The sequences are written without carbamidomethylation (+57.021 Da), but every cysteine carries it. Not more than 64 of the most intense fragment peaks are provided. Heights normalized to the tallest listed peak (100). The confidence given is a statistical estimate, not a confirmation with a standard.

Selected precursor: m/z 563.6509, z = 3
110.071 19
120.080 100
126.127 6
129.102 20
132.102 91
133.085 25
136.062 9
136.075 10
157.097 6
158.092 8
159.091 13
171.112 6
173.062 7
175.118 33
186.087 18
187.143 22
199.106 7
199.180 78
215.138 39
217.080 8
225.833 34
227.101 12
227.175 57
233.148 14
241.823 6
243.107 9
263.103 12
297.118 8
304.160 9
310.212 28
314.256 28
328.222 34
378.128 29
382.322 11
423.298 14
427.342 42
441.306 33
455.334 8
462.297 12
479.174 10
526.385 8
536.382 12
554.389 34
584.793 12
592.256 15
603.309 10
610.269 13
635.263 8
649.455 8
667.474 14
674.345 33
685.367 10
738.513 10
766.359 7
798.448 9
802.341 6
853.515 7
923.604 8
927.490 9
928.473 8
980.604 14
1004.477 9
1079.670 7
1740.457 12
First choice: IITLLLANAGVFDDTL
Probability correct: 99%
PTMs: none; Molecular formula: C78H129N17O24; Monoisotopic mass: 1687.9396 Da; Cleavages seen: 11 of 15; Species: Homo sapiens; Termini: one end was not made by the enzyme; Order taken from the database: N8-A9, F12-D14
Peak identities:
- F immonium, 120.080
- GV-CO internal, 129.102
- y1, 132.102
- GV internal, 157.097
- AN-CO internal, 158.092
- AN internal, 186.087
- a2, 199.180
- y2-H2O, 215.138
- DT internal, 217.080
- b2, 227.175
- y2, 233.148
- NAG internal, 243.107
- FD internal, 263.103
- b3-H2O, 310.212
- b3, 328.222
- FDD internal, 378.128
- b4-H2O, 423.298
- b4, 441.306
- FDDT internal, 479.174
- b5-H2O, 536.382
- b5, 554.389
- y5-H2O, 592.256
- y5, 610.269
- b6-H2O, 649.455
- b6, 667.474
- b7, 738.513
- y7, 766.359
- b10, 980.604
- b11, 1079.670

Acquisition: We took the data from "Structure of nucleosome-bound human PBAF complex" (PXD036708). The origin of the sample is Homo sapiens. Sample conditions: strain: Expi293F; material: purified recombinant PBAF complex bound to acetylated nucleosome; treatment: DSS cross-linking with ADP-BeF3. Proteolysis was carried out with trypsin. Peptides were fragmented with HCD and the spectra were recorded on Q Exactive.